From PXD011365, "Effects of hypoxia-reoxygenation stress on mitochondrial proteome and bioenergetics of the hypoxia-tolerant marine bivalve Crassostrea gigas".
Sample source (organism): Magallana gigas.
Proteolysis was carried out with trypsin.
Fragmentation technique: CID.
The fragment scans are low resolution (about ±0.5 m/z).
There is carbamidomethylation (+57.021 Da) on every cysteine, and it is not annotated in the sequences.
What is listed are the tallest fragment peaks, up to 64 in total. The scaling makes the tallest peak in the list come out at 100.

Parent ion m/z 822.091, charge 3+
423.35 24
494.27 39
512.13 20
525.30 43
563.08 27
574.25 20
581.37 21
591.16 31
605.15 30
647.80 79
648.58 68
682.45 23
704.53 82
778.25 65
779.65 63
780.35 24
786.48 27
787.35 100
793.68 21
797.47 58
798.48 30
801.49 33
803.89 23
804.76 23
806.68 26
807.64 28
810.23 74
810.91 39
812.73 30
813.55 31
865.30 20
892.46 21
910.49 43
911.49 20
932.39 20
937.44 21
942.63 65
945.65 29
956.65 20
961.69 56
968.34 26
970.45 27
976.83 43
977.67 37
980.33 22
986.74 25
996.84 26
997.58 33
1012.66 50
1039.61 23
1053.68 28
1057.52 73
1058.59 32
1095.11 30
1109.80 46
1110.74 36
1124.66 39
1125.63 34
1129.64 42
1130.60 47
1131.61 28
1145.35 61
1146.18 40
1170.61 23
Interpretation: NPEIAPVMTNNLLFIDTSAFTR [strong]
Mods: none; Formula: C110H174N28O34S; Calculated mass: 2463.2468 Da; Matched intensity: 40%; Bonds covered: 11 of 21
Annotated peaks:
423.35 24 y3
494.27 39 y4
512.13 20 n/a
525.30 43 b5
563.08 27 n/a
574.25 20 n/a
581.37 21 y5
591.16 31 b11²⁺
605.15 30 n/a
647.80 79 b12²⁺
648.58 68 n/a
682.45 23 y6
704.53 82 b13²⁺
778.25 65 b14²⁺
779.65 63 n/a
780.35 24 y7-NH3
786.48 27 n/a
787.35 100 n/a
793.68 21 n/a
797.47 58 y7
798.48 30 y7 isotope
801.49 33 n/a
803.89 23 n/a
804.76 23 n/a
806.68 26 n/a
807.64 28 n/a
810.23 74 n/a
810.91 39 n/a
812.73 30 n/a
813.55 31 n/a
865.30 20 n/a
892.46 21 y8-H2O or b16²⁺
910.49 43 y8
911.49 20 y8 isotope
932.39 20 n/a
937.44 21 n/a
942.63 65 b17²⁺
945.65 29 n/a
956.65 20 n/a
961.69 56 n/a
968.34 26 n/a
970.45 27 y17²⁺
976.83 43 n/a
977.67 37 n/a
980.33 22 n/a
986.74 25 n/a
996.84 26 n/a
997.58 33 n/a
1012.66 50 b19-H2O²⁺
1039.61 23 y9-H2O or a10
1053.68 28 y19-H2O²⁺
1057.52 73 y9
1058.59 32 y9 isotope
1095.11 30 b20²⁺
1109.80 46 n/a
1110.74 36 n/a
1124.66 39 n/a
1125.63 34 n/a
1129.64 42 n/a
1130.60 47 n/a
1131.61 28 n/a
1145.35 61 n/a
1146.18 40 n/a
1170.61 23 y10